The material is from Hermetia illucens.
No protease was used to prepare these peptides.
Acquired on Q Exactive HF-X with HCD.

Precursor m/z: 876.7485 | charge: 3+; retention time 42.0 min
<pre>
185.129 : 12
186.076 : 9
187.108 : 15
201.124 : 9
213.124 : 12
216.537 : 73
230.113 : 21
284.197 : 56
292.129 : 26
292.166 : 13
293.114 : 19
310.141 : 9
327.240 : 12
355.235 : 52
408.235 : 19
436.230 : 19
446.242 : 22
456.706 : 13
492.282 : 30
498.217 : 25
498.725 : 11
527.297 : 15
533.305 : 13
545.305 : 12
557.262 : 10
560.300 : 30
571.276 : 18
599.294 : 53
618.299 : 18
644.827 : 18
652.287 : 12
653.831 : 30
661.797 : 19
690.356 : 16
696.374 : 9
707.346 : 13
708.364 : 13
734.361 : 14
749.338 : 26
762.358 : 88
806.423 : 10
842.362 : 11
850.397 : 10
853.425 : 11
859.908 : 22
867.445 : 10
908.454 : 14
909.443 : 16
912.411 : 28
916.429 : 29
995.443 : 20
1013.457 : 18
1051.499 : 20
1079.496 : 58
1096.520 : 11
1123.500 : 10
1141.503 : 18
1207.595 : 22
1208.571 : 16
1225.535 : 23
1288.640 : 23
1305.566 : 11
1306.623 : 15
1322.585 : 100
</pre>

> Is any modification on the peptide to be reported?
No, nothing to report.

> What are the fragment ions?
185.129: b2, 292.129: y2-H2O, 293.114: y2-NH3, 310.141: y2, 408.235: a4, 436.230: b4, 446.242: int. PGYK, 545.305: int. PGYKV, 599.294: b5, 618.299: int. PPGTQH, 644.827: b11-H2O 2+, 652.287: int. PGTQHM, 653.831: b11 2+, 661.797: y11 2+, 734.361: a6, 762.358: b6, 842.362: y6, 916.429: b8, 1051.499: a9, 1079.496: b9, 1207.595: b10, 1225.535: y10, 1288.640: b11-H2O, 1305.566: y11-NH3, 1322.585: y11

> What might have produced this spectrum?
ALNHYYPGYKVPPGTQHMYTQY
Chance of being right: 99%

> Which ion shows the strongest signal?
The m/z 1322.585 peak is y11, meaning the last 11 residues (PPGTQHMYTQY), charge 1+.

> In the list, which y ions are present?
y2, y6, y10 and y11.

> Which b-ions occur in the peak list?
b2, b4, b5, b6, b8, b9, b10 and b11.

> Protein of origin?
Uncharacterized protein (HERILL_LOCUS4979, A0A7R8UJX2), residues 516 to 537.